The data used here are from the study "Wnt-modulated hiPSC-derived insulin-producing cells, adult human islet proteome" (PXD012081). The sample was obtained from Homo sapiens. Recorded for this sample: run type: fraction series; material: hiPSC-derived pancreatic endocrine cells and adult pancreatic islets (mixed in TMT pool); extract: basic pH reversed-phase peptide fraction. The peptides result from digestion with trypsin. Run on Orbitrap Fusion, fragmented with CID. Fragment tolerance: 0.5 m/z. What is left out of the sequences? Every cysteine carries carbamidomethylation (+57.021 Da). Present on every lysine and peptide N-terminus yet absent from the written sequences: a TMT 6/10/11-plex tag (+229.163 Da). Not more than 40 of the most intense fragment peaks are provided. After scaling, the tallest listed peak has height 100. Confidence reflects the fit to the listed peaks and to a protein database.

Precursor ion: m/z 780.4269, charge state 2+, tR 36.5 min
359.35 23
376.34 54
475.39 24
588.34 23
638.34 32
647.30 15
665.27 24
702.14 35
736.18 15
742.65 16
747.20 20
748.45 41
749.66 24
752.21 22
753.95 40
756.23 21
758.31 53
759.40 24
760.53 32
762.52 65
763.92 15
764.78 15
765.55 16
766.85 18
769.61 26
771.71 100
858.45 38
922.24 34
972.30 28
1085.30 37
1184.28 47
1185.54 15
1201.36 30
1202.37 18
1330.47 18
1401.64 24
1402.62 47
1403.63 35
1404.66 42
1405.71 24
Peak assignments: 376.34 = y1, 475.39 = y2, 638.34 = y3, 858.45 = y5, 972.30 = y6, 1201.36 = y8, 588.34 = b3, 702.14 = b4, 922.24 = b6, 1085.30 = b7, 1184.28 = b8, 771.71 = precursor-H2O++, 1202.37 = y8 isotope
Likeliest peptide: ETQNGYYVK (confident, 99%)
Chemical formula: C65[13C]8H112N14[15N]2O21 | Calculated monoisotopic mass: 1558.8397 Da | Mass error: -0.3 ppm | Share of listed intensity explained: 41% | Bond coverage: 6 of 8 | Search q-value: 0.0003 | Protein match: Neuropilin-2 (NRP2, O60462) | Residues: 351-359 | Measured neutral mass: 1558.839 Da